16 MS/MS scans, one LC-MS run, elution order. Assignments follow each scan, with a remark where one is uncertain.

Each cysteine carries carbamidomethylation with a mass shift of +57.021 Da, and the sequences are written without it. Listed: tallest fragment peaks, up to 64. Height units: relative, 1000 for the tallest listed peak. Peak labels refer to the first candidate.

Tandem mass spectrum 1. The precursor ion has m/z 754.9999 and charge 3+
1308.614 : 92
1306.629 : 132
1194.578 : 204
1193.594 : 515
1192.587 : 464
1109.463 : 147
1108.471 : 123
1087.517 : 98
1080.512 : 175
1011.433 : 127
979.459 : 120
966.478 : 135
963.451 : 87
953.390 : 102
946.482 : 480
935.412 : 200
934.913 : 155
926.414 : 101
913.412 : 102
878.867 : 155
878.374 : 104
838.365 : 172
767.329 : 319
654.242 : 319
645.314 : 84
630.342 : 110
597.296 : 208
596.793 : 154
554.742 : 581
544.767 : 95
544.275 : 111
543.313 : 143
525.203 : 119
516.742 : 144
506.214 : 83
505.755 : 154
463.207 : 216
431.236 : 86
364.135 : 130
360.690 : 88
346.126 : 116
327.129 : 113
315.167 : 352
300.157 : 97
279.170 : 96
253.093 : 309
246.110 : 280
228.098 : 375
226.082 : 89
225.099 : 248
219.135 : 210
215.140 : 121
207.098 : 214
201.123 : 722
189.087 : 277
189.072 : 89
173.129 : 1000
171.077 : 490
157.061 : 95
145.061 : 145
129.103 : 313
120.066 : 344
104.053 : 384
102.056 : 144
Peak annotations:
120.066	y1
207.098	y2
253.093	b2
525.203	b5
654.242	b6
767.329	b7
838.365	b8
953.390	b9
878.374	b17++
934.913	b18++
102.056	y1-H2O
189.087	y2-H2O
246.110	y3-H2O
516.742	y10-NH3++
1109.463	b11-H2O
926.414	b18-NH3++
225.099	a2
327.129	internal PDN
104.053	Imm-M
935.412	b18++ isotope
ID: DHSNAELADSSSSKPDNLMGST
Match probability: 0.90
Next best: n/a
Modified residues: none | Observed mass: 2261.978 Da

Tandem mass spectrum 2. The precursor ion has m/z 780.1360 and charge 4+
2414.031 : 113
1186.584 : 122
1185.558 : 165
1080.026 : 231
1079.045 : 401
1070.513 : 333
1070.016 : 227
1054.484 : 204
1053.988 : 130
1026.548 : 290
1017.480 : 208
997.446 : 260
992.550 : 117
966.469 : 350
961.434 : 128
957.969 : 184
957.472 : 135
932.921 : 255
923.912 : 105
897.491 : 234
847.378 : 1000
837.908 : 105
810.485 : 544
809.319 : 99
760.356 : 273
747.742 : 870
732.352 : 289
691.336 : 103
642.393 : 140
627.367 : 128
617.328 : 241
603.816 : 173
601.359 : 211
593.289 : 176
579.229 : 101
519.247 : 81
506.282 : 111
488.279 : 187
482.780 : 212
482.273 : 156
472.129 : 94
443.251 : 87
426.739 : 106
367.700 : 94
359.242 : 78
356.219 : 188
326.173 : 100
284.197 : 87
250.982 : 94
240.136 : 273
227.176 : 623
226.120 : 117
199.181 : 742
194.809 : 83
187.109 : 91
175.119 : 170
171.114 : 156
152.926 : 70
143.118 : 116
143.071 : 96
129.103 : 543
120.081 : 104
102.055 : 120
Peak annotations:
175.119	y1
359.242	y3
488.279	y4
617.328	y5
732.352	y6
847.378	y7
1017.480	y9
1185.558	y11
593.289	y11++
932.921	y19++
997.446	y20++
1053.988	y21++
966.469	b19++
1079.045	b22++
1070.513	y10-H2O
923.912	y19-H2O++
240.136	b2-H2O
326.173	b6-H2O++
992.550	b9-H2O
957.472	b19-H2O++
957.969	b19-NH3++
1070.016	b22-H2O++
102.055	a1
143.118	internal GI-CO
171.114	internal GI
199.181	internal IL-CO
226.120	internal GAP
227.176	internal IL
356.219	internal ILE
1054.484	y21++ isotope
ID: EKGEKPEVILEGENGHGGAPAGIDDEELAR at M+1
Match probability: 0.90
Next best: n/a
Modified residues: none | Observed mass: 3116.515 Da (M+1 peak)

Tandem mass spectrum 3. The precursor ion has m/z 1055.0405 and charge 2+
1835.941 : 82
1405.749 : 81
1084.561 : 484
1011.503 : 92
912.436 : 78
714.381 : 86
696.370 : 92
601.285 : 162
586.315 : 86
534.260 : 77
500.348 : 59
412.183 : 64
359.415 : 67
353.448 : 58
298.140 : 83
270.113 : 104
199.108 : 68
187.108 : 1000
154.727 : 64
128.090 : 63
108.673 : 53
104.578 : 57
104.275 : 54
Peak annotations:
187.108	y2
586.315	b6
714.381	b7
1011.503	b10
298.140	y3-H2O
696.370	b7-H2O
199.108	internal TP
601.285	internal PTTTAE
ID: TLATQAQPEAPLTPTTTAEPA
Match probability: 0.60
Next best: n/a
Observed mass: 2108.066 Da

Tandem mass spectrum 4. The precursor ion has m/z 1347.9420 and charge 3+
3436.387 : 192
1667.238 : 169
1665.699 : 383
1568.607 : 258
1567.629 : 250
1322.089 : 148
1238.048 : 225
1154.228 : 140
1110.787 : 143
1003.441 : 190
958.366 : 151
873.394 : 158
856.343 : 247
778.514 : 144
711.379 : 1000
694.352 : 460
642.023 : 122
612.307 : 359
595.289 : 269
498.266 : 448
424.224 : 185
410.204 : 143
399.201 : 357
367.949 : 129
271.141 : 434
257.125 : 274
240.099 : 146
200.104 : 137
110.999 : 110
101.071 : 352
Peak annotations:
1003.441	y8
873.394	y15++
1238.048	y22++
1567.629	y28++
1665.699	y30++
271.141	b3
399.201	b4
498.266	b5
612.307	b6
711.379	b7
595.289	b6-NH3
694.352	b7-NH3
200.104	internal AQ
257.125	internal QQ
101.071	Imm-Q
ID: AAQQVNVPVPEGCTDPGAQNFDPTARSDDGTCVYEFK at M+1
Match probability: 0.90
Next best: n/a
Modified residues: only the fixed ones | Taxon: Marchantia polymorpha | Observed mass: 4040.804 Da (M+1 peak)

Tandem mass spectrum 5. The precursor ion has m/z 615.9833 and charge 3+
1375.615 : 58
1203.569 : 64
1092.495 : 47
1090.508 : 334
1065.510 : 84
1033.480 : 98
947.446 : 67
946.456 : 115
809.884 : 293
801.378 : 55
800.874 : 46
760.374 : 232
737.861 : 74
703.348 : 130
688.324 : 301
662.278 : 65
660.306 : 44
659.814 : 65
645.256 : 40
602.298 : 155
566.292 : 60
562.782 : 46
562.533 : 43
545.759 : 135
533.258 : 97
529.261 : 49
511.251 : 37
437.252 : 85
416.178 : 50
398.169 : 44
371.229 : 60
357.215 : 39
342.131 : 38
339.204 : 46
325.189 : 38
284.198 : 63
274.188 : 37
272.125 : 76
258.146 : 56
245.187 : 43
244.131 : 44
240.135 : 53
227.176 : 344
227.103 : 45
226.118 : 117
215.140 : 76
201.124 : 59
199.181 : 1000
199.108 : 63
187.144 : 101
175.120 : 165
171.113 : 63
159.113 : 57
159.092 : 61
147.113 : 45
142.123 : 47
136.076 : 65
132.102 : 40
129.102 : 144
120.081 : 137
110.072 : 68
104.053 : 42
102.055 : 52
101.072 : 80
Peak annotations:
175.120	y1
274.188	y2
437.252	y3
566.292	y4
703.348	y5
760.374	y6
946.456	y7
1033.480	y8
1090.508	y9
545.759	y9++
602.298	y10++
659.814	y11++
688.324	y12++
737.861	y13++
809.884	y15++
227.176	b2
284.198	b3
371.229	b4
800.874	y15-H2O++
801.378	y15-NH3++
199.181	a2
171.113	internal LG
226.118	internal GSV-H2O
240.135	internal LGS-H2O
244.131	internal GSV
258.146	internal LGS
272.125	internal VGD
357.215	internal LGSV
102.055	Imm-E
110.072	Imm-H
136.076	Imm-Y
159.092	Imm-W
ID: LLGSVGDIGSWGHEYVR at M+1
Match probability: 0.99
Next best: n/a
Modified residues: none | Observed mass: 1844.928 Da (M+1 peak)

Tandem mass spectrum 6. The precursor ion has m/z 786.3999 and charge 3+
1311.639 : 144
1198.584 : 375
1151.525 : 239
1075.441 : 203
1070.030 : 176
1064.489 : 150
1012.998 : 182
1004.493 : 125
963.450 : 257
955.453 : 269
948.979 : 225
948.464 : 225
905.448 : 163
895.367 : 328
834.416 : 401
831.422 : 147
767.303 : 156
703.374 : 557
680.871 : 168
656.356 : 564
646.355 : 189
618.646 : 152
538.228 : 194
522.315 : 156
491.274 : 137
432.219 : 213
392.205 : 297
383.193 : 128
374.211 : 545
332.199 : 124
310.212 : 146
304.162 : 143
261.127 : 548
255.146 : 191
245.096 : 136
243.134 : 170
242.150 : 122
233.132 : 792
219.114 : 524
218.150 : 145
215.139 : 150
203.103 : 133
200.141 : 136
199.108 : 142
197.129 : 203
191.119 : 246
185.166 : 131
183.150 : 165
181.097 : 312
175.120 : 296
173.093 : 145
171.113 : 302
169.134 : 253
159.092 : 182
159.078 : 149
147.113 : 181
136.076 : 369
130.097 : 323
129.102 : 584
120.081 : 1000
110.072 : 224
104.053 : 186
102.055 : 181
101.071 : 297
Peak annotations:
147.113	y1
218.150	y2
680.871	y13++
831.422	y15++
948.464	y17++
1012.998	y18++
219.114	b2
332.199	b3
1070.030	b19++
129.102	y1-H2O
200.141	y2-H2O
1004.493	y18-NH3++
191.119	a2
101.071	Imm-Q
102.055	Imm-E
120.081	Imm-F
159.092	Imm-W
ID: FALESFWDGKSSAEDLKQVAK at M+1
Match probability: 0.85
Next best: n/a
Modified residues: none | Observed mass: 2356.178 Da (M+1 peak)

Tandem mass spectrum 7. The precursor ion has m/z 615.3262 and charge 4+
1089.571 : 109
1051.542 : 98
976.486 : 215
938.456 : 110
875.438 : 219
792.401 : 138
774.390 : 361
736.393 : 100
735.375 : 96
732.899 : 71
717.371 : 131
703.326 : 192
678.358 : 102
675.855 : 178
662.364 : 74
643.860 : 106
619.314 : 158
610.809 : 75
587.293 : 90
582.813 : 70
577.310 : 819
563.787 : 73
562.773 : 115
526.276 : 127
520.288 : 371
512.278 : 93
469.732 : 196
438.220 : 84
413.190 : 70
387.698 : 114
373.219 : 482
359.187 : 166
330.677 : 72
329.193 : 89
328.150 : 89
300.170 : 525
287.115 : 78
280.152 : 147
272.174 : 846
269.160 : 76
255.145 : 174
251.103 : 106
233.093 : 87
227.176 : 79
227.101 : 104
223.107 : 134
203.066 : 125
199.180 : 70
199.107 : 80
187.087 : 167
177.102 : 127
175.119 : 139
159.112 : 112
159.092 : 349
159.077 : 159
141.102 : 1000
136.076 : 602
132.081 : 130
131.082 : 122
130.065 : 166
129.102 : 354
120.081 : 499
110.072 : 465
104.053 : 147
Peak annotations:
175.119	y1
272.174	y2
373.219	y3
520.288	y4
577.310	y5
678.358	y6
735.375	y7
792.401	y8
300.170	b2
562.773	b9++
619.314	b10++
675.855	b11++
255.145	y2-NH3
280.152	y5-H2O++
330.677	y6-H2O++
717.371	y7-H2O
359.187	y7-H2O++
774.390	y8-H2O
387.698	y8-H2O++
875.438	y9-H2O
438.220	y9-H2O++
976.486	y10-H2O
1089.571	y11-H2O
131.082	internal TG-CO
159.077	internal TG
199.107	internal TP
199.180	internal LI-CO
203.066	internal SD
227.176	internal LI
110.072	Imm-H
120.081	Imm-F
159.092	Imm-W
ID: IWSDEEKVHLILTTGGTGFTPR at M+1
Match probability: 0.99
Next best: n/a
Modified residues: none | Observed mass: 2457.276 Da (M+1 peak)

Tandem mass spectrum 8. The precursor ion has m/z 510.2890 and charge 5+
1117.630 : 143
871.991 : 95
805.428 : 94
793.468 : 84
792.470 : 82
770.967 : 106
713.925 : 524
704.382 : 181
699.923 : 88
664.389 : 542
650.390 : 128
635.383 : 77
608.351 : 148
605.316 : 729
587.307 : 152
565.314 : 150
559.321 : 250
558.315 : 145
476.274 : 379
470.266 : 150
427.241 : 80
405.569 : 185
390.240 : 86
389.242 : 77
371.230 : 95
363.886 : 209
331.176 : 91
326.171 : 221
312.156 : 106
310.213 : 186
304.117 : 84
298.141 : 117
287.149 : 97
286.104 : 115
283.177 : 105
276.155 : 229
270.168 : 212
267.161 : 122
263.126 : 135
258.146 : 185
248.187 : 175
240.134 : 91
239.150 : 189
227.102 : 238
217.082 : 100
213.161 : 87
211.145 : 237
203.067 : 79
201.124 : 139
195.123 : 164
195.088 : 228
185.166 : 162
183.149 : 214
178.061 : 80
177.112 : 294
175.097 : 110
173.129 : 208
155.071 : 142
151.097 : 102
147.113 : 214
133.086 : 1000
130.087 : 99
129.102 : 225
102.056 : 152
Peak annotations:
147.113	y1
276.155	y2
389.242	y3
195.123	y3++
476.274	y4
605.316	y5
704.382	y6
805.428	y7
195.088	b2
565.314	b5
792.470	b7
1117.630	b10
559.321	b10++
405.569	b11+++
664.389	b12++
713.925	b13++
129.102	y1-H2O
130.087	y1-NH3
258.146	y2-H2O
371.230	y3-H2O
587.307	y5-H2O
173.129	internal LS-CO
183.149	internal PL-CO
185.166	internal LV-CO
201.124	internal LS
203.067	internal SD
211.145	internal PL
213.161	internal LV
217.082	internal DT
227.102	internal PE
286.104	internal SDT-H2O
304.117	internal SDT
310.213	internal VPL
326.171	internal VPE
102.056	Imm-E
793.468	b7 isotope
ID: GHKIEKVPEVPLVLSDTVESIEK at M+1
Match probability: 0.99
Next best: n/a
Modified residues: none | Taxon: Marchantia polymorpha | Observed mass: 2546.409 Da (M+1 peak)

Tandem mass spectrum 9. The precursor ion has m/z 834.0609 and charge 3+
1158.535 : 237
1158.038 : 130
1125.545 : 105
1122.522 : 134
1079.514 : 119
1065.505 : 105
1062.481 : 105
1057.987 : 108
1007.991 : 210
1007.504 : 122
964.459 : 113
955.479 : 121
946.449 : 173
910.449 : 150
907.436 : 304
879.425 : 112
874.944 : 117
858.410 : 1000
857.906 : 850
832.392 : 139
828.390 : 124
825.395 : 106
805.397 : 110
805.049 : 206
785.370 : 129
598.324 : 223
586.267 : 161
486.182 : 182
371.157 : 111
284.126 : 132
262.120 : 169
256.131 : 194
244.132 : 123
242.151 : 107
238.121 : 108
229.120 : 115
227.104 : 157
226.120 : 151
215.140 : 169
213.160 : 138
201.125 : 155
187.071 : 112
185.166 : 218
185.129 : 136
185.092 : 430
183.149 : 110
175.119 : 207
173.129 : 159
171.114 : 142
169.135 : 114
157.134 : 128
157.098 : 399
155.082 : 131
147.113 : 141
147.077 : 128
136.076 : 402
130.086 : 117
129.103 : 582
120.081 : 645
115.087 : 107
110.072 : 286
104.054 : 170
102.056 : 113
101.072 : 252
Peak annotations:
946.449	y7
857.906	y14++
907.436	y15++
1007.504	y17++
1122.522	y19++
1158.038	y20++
185.092	b2
256.131	b3
371.157	b4
486.182	b5
785.370	b8
229.120	y2-H2O
955.479	y16-NH3++
238.121	b3-H2O
157.098	a2
284.126	internal PAD
101.072	Imm-Q
102.056	Imm-E
858.410	y14++ isotope
1158.535	y20++ isotope
ID: SPADDSLVPQNGEKDDWERLLD at M+1
Match probability: 0.90
Next best: n/a
Modified residues: none | Observed mass: 2499.161 Da (M+1 peak)

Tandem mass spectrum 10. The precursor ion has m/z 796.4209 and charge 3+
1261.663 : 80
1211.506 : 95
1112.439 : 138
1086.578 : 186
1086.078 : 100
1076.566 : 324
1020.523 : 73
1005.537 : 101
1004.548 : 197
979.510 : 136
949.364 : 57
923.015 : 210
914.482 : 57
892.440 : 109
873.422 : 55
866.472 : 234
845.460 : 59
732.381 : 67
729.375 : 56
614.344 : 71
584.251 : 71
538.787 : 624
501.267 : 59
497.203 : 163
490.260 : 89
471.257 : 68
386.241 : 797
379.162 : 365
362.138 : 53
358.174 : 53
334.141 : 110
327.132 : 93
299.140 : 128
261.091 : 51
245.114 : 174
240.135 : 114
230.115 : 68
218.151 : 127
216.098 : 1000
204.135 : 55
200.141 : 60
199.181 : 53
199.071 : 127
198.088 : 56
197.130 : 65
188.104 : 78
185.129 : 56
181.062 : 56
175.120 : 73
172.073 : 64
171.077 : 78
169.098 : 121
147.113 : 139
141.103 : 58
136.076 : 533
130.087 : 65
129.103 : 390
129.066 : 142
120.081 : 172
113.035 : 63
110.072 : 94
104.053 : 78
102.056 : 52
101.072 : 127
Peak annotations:
147.113	y1
218.151	y2
386.241	y4
501.267	y5
614.344	y6
729.375	y7
892.440	y8
1020.523	y9
1261.663	y11
866.472	y15++
923.015	y16++
1004.548	y17++
1086.078	y18++
216.098	b2
379.162	b3
129.103	y1-H2O
130.087	y1-NH3
200.141	y2-H2O
914.482	y16-NH3++
198.088	b2-H2O
199.071	b2-NH3
362.138	b3-NH3
188.104	a2
141.103	internal PA-CO
169.098	internal PA
230.115	internal TQ
240.135	internal PAA
299.140	internal YY-CO
327.132	internal YY
358.174	internal TQQ
471.257	internal LTQQ
101.072	Imm-Q
136.076	Imm-Y
1086.578	y18++ isotope
ID: TNYYLTQQLIQKYDLDPAAK at M+1
Match probability: 0.90
Next best: n/a
Modified residues: none | Taxon: Marchantia polymorpha | Observed mass: 2386.241 Da (M+1 peak)

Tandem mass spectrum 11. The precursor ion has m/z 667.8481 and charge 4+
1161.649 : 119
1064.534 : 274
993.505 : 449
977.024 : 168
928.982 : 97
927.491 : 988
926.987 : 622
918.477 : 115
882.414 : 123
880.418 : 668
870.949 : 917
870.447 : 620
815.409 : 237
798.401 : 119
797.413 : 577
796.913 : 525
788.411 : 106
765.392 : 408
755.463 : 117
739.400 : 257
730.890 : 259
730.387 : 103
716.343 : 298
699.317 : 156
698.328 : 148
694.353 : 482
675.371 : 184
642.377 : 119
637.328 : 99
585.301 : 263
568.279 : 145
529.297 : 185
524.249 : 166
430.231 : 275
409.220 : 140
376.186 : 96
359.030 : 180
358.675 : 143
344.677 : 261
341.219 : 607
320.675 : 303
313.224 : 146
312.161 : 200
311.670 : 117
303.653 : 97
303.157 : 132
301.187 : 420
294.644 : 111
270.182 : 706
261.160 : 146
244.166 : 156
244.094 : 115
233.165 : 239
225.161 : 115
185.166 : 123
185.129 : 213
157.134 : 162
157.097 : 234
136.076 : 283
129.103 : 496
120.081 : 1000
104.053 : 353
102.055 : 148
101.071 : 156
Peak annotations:
244.166	y2
301.187	y3
430.231	y4
529.297	y5
642.377	y6
755.463	y7
1161.649	y10
675.371	y12++
739.400	y13++
796.913	y14++
870.447	y15++
926.987	y16++
585.301	b5
716.343	b6
358.675	b6++
815.409	b7
129.103	y1-H2O
730.387	y13-H2O++
730.890	y13-NH3++
918.477	y16-NH3++
568.279	b5-NH3
698.328	b6-H2O
699.317	b6-NH3
102.055	a1
233.165	internal LF-CO
244.094	internal DQ
261.160	internal LF
376.186	internal LFD
101.071	Imm-Q
104.053	Imm-M
120.081	Imm-F
136.076	Imm-Y
797.413	y14++ isotope
870.949	y15++ isotope
927.491	y16++ isotope
ID: EKVNNMVLFDQSTYDKLLVEGPK at M+1
Match probability: 0.99
Next best: n/a
Modified residues: none | Observed mass: 2667.363 Da (M+1 peak)

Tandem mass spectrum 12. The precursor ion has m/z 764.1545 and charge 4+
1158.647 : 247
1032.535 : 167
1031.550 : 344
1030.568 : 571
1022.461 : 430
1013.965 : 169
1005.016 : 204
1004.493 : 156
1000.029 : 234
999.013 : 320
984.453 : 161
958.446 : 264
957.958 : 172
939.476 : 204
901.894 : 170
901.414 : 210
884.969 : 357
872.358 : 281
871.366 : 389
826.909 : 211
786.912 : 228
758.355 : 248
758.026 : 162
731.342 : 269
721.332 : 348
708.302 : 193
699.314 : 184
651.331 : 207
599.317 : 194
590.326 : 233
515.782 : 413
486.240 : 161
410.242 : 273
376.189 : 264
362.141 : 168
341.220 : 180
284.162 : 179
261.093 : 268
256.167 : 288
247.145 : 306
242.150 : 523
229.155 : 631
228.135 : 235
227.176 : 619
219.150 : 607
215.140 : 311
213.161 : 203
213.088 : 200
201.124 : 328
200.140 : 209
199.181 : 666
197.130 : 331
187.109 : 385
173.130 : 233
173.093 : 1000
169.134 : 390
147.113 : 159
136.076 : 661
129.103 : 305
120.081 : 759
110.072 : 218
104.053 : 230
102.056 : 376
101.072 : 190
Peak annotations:
1030.568	y9
515.782	y9++
651.331	y12++
786.912	y15++
884.969	y17++
590.326	y17+++
999.013	y19++
242.150	b3
341.220	b4
410.242	b5-H2O
102.056	Imm-E
104.053	Imm-M
ID: AAVVSVEAVTEPMPVSLAGDVPDVTDKVTR at M+1
Match probability: 0.60
Next best: n/a
Observed mass: 3052.589 Da (M+1 peak)

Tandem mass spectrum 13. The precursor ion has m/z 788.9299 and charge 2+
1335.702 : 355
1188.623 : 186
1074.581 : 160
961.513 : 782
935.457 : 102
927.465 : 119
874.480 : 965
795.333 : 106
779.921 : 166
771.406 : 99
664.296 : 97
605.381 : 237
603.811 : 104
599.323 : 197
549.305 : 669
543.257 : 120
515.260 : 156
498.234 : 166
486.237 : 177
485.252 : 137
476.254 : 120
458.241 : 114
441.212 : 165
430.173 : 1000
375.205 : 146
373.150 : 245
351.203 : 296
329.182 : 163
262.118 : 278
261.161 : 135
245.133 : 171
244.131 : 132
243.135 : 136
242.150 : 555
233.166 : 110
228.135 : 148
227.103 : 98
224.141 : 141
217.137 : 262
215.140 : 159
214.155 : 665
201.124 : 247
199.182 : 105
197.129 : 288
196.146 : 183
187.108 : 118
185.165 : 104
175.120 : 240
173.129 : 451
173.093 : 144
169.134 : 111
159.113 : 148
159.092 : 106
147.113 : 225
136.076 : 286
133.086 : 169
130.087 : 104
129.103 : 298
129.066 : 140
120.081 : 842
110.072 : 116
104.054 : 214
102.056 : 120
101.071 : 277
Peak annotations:
175.120	y1
605.381	y5
874.480	y8
961.513	y9
1074.581	y10
1188.623	y11
1335.702	y12
242.150	b2
224.141	b2-H2O
485.252	b4-H2O
486.237	b4-NH3
599.323	b5-NH3
101.071	a1
214.155	a2
779.921	precursor-H2O++
375.205	internal IFN
120.081	Imm-F
ID: QIFNLSPGDAFVIR
Match probability: 0.99
Next best: n/a
Modified residues: none | Observed mass: 1575.845 Da

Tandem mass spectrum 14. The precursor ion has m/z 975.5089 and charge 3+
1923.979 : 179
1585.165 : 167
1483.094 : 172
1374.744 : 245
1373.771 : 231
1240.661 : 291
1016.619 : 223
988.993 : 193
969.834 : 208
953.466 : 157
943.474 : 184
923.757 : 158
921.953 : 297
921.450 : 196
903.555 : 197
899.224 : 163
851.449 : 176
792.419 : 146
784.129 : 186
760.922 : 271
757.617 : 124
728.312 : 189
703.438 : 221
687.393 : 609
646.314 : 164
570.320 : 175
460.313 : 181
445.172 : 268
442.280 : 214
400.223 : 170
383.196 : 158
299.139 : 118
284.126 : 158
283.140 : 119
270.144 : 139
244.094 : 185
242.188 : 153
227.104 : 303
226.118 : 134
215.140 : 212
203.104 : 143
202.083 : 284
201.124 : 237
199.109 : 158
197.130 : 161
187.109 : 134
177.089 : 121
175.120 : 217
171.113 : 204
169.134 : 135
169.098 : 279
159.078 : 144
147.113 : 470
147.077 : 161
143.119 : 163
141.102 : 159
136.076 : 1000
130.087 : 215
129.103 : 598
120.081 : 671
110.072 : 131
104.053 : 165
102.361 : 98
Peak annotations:
147.113	y1
460.313	y4
703.438	y6
903.555	y8
1373.771	y12
687.393	y12++
760.922	y13++
202.083	b2
445.172	b4
129.103	y1-H2O
130.087	y1-NH3
242.188	y2-H2O
104.053	Imm-M
120.081	Imm-F
ID: SNNELDATKLSTEFPEMLSIKDSLIK at M+1
Match probability: 0.90
Next best: n/a
Modified residues: none | Taxon: Marchantia polymorpha | Observed mass: 2923.505 Da (M+1 peak)

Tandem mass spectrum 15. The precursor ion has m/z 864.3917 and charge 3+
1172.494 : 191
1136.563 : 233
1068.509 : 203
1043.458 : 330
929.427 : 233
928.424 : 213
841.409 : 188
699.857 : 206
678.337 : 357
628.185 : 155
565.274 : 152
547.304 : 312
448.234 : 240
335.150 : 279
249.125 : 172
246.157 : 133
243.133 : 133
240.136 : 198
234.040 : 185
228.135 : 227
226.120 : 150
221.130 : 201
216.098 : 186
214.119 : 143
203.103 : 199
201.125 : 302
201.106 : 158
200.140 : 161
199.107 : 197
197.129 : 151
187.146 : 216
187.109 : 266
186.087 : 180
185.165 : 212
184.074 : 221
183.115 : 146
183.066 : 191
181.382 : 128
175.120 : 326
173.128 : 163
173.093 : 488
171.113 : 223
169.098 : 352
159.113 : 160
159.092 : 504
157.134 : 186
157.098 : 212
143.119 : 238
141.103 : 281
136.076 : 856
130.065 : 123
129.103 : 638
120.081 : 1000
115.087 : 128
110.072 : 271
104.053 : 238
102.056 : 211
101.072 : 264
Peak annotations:
175.120	y1
335.150	y2
448.234	y3
547.304	y4
678.337	y5
841.409	y6
928.424	y7
1043.458	y8
1172.494	y9
187.109	b2
169.098	b2-H2O
159.113	a2
240.136	internal PAA
101.072	Imm-Q
102.056	Imm-E
104.053	Imm-M
136.076	Imm-Y
159.092	Imm-W
929.427	y7 isotope
ID: VSWGYWGDQPAAVEDSYMVICR at M+2
Match probability: 0.90
Next best: n/a
Modified residues: only the fixed ones | Observed mass: 2590.153 Da (M+2 peak)

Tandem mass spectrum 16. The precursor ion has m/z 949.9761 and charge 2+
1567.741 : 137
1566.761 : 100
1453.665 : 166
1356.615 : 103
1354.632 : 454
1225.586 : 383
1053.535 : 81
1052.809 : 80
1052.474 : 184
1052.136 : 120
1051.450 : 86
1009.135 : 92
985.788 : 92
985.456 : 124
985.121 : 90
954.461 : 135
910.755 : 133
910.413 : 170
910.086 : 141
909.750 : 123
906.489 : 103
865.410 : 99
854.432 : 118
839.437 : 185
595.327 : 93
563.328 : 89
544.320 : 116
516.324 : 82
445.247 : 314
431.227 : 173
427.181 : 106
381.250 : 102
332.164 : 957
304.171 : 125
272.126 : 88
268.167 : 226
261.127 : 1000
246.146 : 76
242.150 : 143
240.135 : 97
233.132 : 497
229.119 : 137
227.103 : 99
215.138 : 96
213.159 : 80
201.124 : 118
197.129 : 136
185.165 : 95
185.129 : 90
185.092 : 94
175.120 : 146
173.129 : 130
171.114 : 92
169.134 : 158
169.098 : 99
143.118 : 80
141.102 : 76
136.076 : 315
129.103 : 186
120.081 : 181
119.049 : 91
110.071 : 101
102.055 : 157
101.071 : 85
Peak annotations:
175.120	y1
563.328	y4
839.437	y6
954.461	y7
1053.535	y8
1225.586	y10
1354.632	y11
1566.761	y13
261.127	b2
332.164	b3
445.247	b4
544.320	b5
197.129	b2-CH4SO
268.167	b3-CH4SO
381.250	b4-CH4SO
233.132	a2
304.171	a3
516.324	a5
185.129	internal LA
185.165	internal LV-CO
201.124	internal VE-CO
213.159	internal LV
229.119	internal VE
272.126	internal GDV
101.071	Imm-Q
102.055	Imm-E
120.081	Imm-F
ID: M[+15.9949]LALVEGDVDFEQFLR at M+1
Match probability: 0.99
Next best: n/a
Modified residues: oxidation on M1 | Observed mass: 1897.938 Da (M+1 peak)

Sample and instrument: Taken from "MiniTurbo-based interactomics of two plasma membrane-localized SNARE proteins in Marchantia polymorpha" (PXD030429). The analysed material came from Marchantia polymorpha. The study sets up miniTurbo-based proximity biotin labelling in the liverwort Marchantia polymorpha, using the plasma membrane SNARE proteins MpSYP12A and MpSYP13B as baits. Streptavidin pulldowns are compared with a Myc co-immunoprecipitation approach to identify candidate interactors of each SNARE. Streptavidin or Myc-Trap pulldown, on-bead trypsin digestion, stage-tip desalting; nanoLC C18 (EASY-nLC) coupled to Q Exactive (Plus), DDA Top10/Top15 HCD. The digesting enzyme was trypsin. Instrument: Q Exactive (fragmentation by HCD).